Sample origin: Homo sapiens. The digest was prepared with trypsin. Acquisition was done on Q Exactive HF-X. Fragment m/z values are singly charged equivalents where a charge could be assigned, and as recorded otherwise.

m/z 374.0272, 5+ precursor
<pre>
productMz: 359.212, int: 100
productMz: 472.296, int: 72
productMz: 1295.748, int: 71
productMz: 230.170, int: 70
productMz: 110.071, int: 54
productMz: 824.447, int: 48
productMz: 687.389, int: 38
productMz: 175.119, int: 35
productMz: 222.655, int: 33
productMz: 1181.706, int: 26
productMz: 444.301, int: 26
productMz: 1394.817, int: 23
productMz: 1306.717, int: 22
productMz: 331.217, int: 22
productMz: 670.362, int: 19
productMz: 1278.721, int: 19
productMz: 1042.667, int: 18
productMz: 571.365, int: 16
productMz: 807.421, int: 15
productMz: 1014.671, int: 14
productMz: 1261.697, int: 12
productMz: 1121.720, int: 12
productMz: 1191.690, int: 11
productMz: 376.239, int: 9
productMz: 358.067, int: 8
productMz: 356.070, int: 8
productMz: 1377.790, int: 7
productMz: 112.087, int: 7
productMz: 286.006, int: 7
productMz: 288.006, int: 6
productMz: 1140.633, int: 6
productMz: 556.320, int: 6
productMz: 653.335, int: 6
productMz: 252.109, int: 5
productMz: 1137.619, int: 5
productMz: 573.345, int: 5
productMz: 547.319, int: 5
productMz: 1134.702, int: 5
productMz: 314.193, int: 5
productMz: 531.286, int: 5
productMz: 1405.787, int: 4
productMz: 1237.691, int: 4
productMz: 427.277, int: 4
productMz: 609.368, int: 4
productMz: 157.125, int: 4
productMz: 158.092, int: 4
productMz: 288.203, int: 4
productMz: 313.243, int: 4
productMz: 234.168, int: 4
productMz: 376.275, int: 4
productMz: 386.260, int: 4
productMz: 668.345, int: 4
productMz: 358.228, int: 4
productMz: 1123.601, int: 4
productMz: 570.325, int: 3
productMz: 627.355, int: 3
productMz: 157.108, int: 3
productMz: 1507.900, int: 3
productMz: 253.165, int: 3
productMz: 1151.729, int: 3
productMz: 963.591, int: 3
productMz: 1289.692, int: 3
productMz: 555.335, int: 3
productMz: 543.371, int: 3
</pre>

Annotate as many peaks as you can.
m/z 175.119: y1
m/z 331.217: y2
m/z 444.301: y3
m/z 222.655: y3^2+
m/z 573.345: y4
m/z 687.389: y5
m/z 824.447: y6
m/z 1181.706: y7
m/z 1295.748: y8
m/z 1394.817: y9
m/z 1507.900: y10
m/z 359.212: b1
m/z 472.296: b2
m/z 571.365: b3
m/z 1042.667: b5
m/z 157.108: y1-H2O
m/z 158.092: y1-NH3
m/z 314.193: y2-NH3
m/z 427.277: y3-NH3
m/z 555.335: y4-H2O
m/z 556.320: y4-NH3
m/z 670.362: y5-NH3
m/z 807.421: y6-NH3
m/z 1278.721: y8-NH3
m/z 1377.790: y9-NH3
m/z 1405.787: b8-NH3
m/z 543.371: a3
m/z 1014.671: a5
m/z 252.109: HN internal
m/z 609.368: NK[TMT6plex]H internal
m/z 110.071: imm. H
m/z 112.087: imm. R-NH3
m/z 230.170: cleaved tag

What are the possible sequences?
{"[TMT6plex]-EIVNK[TMT6plex]HNELRR": "99%"}

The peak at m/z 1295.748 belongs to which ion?
m/z: 1295.748 | Ion: y8 | Description: the last 8 residues (NKHNELRR), charge 1+

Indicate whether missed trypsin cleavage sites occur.
Yes; the enzyme missed 2, after K5 and R10.